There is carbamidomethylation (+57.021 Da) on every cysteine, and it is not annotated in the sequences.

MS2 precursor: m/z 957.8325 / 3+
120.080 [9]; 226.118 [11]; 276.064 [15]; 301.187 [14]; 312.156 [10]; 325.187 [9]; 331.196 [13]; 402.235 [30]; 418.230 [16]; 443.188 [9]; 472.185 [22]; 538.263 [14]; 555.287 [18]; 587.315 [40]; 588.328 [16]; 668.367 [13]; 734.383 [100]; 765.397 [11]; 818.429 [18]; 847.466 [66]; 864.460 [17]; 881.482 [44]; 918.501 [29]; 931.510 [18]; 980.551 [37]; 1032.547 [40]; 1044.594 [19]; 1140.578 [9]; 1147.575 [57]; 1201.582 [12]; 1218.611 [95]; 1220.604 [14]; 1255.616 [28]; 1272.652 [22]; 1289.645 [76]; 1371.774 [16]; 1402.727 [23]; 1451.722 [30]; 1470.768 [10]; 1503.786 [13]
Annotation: 120.080 F immonium | 276.064 internal-CD | 301.187 y3 | 402.235 y4 | 538.263 b7-NH3 | 555.287 b7 | 587.315 y6 | 668.367 b8 | 734.383 y7 | 847.466 y8 | 864.460 b10-NH3 | 881.482 b10 | 918.501 y9 | 980.551 b11 | 1032.547 y10 | 1140.578 b12 | 1147.575 y11 | 1201.582 y12-NH3 | 1218.611 y12 | 1255.616 b13 | 1289.645 y13 | 1402.727 y14 | 1451.722 b15-H2O | 1503.786 y15
Suggested sequence: AVGGGNVLNVVCDLTIAADNAIFGQTGPK - almost certain, 99%
Mods: only the fixed ones
Molecular formula: C124H203N35O41S
Monoisotopic mass: 2870.4596 Da
Precursor error: +5.6 ppm
Share of listed intensity explained: 78%
Backbone bonds with an ion: 18 of 28
Protein's organism: Staphylococcus aureus
Residues whose order the peaks leave open: A1-V7, N9-V10, G24-Q25, G27-K29

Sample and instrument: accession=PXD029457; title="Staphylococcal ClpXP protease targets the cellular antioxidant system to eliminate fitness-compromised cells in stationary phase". This sample is of Staphylococcus aureus origin. Cleaved with trypsin. Instrument = Orbitrap Fusion Lumos.